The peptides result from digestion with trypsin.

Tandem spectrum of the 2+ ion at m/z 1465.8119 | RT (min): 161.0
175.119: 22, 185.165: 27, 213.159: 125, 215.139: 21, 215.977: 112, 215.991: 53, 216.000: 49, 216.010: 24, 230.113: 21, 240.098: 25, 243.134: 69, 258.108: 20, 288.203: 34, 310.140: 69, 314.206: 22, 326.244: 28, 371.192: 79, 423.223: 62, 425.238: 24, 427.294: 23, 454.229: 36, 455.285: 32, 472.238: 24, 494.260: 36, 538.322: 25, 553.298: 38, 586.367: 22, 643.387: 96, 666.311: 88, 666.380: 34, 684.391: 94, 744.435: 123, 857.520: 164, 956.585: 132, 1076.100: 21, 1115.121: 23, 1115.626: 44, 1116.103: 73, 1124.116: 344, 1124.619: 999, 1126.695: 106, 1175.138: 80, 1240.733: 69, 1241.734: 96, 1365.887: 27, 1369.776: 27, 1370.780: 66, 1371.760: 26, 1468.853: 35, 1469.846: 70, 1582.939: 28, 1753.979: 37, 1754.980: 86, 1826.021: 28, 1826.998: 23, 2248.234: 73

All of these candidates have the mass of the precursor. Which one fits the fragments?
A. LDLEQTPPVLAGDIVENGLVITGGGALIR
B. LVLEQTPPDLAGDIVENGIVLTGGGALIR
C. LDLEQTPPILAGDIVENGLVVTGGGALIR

Answer: B
b and y ions matched to peaks: 12 for A, 17 for B and 5 for C.

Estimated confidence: 99%
Ion assignments: y1 = 175.119 | y2 = 288.203 | y6 = 586.367 | y7 = 643.387 | y8 = 744.435 | y9 = 857.520 | y10 = 956.585 | y12 = 1126.695 | y13 = 1240.733 | y14 = 1369.776 | y15 = 1468.853 | y18 = 1753.979 | y23++ = 1124.116 | b2 = 213.159 | b3 = 326.244 | b4 = 455.285 | b6 = 684.391 | y23-H2O++ = 1115.121 | b6-H2O = 666.380 | a2 = 185.165 | a4 = 427.294 | int PPD = 310.140 | int VLT = 314.206 | int LEQ = 371.192 | int PPDL = 423.223 | int PDLAG = 454.229 | int LEQT = 472.238 | int PPDLA = 494.260 | y23-H2O++ 13C = 1115.626 | y13 13C = 1241.734